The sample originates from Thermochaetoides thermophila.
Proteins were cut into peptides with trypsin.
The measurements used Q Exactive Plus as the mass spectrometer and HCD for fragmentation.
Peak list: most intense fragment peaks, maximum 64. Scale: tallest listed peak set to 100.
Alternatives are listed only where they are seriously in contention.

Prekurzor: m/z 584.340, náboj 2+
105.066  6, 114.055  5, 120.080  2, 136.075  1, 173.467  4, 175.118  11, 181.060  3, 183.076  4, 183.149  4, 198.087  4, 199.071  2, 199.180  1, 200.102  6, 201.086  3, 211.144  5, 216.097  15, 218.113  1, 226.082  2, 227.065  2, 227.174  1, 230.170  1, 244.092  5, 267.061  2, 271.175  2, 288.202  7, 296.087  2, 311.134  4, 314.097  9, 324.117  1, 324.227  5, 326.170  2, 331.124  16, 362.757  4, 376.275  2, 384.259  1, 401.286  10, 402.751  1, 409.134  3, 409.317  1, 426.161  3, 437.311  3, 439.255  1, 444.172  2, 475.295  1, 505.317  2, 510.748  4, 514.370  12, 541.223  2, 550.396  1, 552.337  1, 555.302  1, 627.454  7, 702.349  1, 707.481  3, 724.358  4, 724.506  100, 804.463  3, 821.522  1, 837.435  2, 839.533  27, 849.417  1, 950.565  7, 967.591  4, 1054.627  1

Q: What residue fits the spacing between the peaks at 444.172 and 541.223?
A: For a gap of 97.051, the match is proline (P), with residue mass 97.053.

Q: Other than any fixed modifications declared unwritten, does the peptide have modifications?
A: Modified: yes (acetylation on the N-terminus).

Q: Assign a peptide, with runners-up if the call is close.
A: [+42.0106]-ASQDPLLLLR (0.99)

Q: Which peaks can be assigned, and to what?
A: 114.055 b1, 175.118 y1, 183.076 b2-H2O, 183.149 internal PL-CO, 198.087 internal SQ-H2O, 199.180 internal LL-CO, 201.086 b2, 211.144 internal PL, 216.097 internal SQ, 227.174 internal LL, 244.092 internal QD, 271.175 y2-NH3, 288.202 y2, 311.134 b3-H2O, 324.227 internal PLL, 326.170 internal DPL, 331.124 internal SQD, 362.757 y6^2+, 384.259 y3-NH3, 401.286 y3, 426.161 b4-H2O, 437.311 internal PLLL, 439.255 internal DPLL, 444.172 b4, 475.295 y8-H2O^2+, 514.370 y4, 541.223 b5, 550.396 internal PLLLL, 627.454 y5, 707.481 y6-NH3, 724.506 y6, 821.522 y7-H2O, 839.533 y7, 950.565 y8-NH3, 967.591 y8, 1054.627 y9

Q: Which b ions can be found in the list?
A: b1, b2, b4 and b5.

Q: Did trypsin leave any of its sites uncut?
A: None.

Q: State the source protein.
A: Cell division control protein 73 C-terminal domain-containing protein (CTHT_0033180, G0S5J5, Chaetomium thermophilum), residues 2 to 11.